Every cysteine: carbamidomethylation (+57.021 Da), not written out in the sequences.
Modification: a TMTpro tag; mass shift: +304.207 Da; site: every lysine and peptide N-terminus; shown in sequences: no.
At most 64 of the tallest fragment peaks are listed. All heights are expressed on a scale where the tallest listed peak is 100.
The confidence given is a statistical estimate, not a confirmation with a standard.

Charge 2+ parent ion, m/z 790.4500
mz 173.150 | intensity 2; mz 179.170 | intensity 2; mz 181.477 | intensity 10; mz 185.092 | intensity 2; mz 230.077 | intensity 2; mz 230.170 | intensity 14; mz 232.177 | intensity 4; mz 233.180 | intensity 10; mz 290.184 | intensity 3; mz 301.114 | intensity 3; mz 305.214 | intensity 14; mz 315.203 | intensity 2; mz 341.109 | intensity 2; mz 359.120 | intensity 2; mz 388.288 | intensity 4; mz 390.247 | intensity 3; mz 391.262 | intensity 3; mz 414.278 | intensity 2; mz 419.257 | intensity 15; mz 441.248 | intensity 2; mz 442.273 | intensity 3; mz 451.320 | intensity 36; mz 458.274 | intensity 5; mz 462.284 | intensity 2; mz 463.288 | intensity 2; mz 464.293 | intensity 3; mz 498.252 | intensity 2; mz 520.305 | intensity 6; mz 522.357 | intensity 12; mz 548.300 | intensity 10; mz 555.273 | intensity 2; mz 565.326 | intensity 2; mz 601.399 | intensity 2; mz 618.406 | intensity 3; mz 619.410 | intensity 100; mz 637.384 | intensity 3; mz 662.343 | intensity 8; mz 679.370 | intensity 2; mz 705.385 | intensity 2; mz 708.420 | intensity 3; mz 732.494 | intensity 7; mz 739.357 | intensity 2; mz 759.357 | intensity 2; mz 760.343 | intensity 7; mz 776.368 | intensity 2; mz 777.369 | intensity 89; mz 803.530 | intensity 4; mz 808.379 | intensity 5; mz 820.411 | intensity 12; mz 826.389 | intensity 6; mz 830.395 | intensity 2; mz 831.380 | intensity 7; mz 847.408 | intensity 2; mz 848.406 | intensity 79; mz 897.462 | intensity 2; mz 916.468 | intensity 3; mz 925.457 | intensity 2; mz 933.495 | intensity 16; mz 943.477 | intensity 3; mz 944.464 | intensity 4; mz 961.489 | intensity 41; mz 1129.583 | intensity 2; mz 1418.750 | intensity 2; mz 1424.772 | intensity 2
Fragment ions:
| m/z | ion |
|---|---|
| 230.077 | int. ND |
| 301.114 | int. NDA |
| 305.214 | intact tag |
| 341.109 | int. END-H2O |
| 359.120 | int. END |
| 391.262 | a1 |
| 419.257 | b1 |
| 451.320 | y1 |
| 520.305 | a2 |
| 522.357 | y2 |
| 548.300 | b2 |
| 601.399 | y3-H2O |
| 619.410 | y3 |
| 662.343 | b3 |
| 732.494 | y4 |
| 759.357 | b4-H2O |
| 760.343 | b4-NH3 |
| 777.369 | b4 |
| 803.530 | y5 |
| 820.411 | a5 |
| 830.395 | b5-H2O |
| 831.380 | b5-NH3 |
| 848.406 | b5 |
| 933.495 | a6 |
| 943.477 | b6-H2O |
| 944.464 | b6-NH3 |
| 961.489 | b6 |
| 1129.583 | b8 |
Rank 1: NENDAIPAK
Assignment confidence: 99%
PTMs: only the fixed ones
Elemental formula: C56[13C]14H116N14[15N]4O22
Error: -0.5 ppm
Matched intensity: 80%
Bonds covered: 8 of 8
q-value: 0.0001
Protein match: Afadin (Afdn, Q9QZQ1)
Position in protein: 130-138

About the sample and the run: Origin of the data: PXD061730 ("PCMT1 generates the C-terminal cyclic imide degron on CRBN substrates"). Organisms in this study: Homo sapiens and Mus musculus. Conditions of this sample: run type: fraction series; material: hippocampus; tmt channels: wild type and Crbn knockout mice (4 each); fraction: 14. Proteins were digested with trypsin. Fragment spectra were generated by HCD and measured on Orbitrap Eclipse.